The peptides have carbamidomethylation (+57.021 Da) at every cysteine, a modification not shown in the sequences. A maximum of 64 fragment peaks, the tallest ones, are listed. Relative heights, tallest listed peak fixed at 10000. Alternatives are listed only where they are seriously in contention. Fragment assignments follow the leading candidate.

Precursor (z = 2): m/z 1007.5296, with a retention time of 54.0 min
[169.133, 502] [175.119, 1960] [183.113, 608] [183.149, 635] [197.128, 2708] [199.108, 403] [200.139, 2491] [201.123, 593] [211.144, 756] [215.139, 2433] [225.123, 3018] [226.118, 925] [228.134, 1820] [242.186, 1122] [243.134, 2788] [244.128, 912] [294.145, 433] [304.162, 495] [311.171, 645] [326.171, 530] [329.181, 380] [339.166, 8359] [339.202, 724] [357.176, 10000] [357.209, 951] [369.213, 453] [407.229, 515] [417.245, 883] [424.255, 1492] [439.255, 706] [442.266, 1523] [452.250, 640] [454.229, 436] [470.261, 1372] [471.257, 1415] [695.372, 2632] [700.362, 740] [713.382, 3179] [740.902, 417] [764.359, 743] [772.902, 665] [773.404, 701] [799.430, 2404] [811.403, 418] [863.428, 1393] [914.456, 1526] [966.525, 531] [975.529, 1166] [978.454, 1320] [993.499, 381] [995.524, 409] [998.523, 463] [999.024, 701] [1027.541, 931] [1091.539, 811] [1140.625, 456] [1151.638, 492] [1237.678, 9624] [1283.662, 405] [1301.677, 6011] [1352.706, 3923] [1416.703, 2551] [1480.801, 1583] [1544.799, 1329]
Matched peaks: 175.119 = y1 +R | 304.162 = y2 +E | 417.245 = y3 +L | 764.359 = y6 +AM(+15.99)E | 863.428 = y7 +V | 978.454 = y8 +D | 1091.539 = y9 +L | 1301.677 = y11 +PL | 1416.703 = y12 +D | 1544.799 = y13 +K | 772.902 = y13++ | 243.134 = b2 +EL | 357.176 = b3 +N | 470.261 = b4 +I | 713.382 = b6 +KD | 1151.638 = b10 | 700.362 = y6-CH4SO | 799.430 = y7-CH4SO | 914.456 = y8-CH4SO | 1027.541 = y9-CH4SO | 1140.625 = y10-CH4SO | 1237.678 = y11-CH4SO | 1283.662 = y11-H2O | 1352.706 = y12-CH4SO | 1480.801 = y13-CH4SO | 740.902 = y13-CH4SO++ | 225.123 = b2-H2O | 339.166 = b3-H2O | 452.250 = b4-H2O | 695.372 = b6-H2O | 215.139 = a2 | 329.181 = a3 | 442.266 = a4 | 975.529 = prec-CH4SO++ | 998.523 = prec-H2O++ | 999.024 = prec-NH3++ | 183.149 = internal PL-CO | 200.139 = internal LN-CO | 211.144 = internal PL | 228.134 = internal LN | 242.186 = internal IK | 244.128 = internal KD | 326.171 = internal DPL | 439.255 = internal DPLL | 471.257 = internal NIKD | 773.404 = y13++ M+1
Putative peptide: ELNIKDPLLDVAM(+15.99)ELER - 99%
Modifications: oxidation on M13 | Calculated mass: 2013.0452 Da | Error: -0.3 ppm | Share of listed intensity explained: 87% | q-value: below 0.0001 | From protein: Citrate synthase (gltA, B6EHU9) | Position in protein: 329-345 | Species: Aliivibrio salmonicida | Neutral mass: 2013.045 Da | Stretches of unproven order: E1-L2, P7-L8, A12-E14

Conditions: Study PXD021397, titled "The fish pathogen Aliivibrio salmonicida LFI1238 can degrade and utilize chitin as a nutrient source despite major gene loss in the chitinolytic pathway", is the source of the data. Species of origin: Aliivibrio salmonicida LFI1238. Recorded for this sample: strain: LFI1238; medium: minimal medium with 1% beta-chitin as sole carbon source; time: mid-exponential phase. Enzymatic digestion was performed using trypsin. Fragmentation was carried out by HCD, with Q Exactive as the instrument.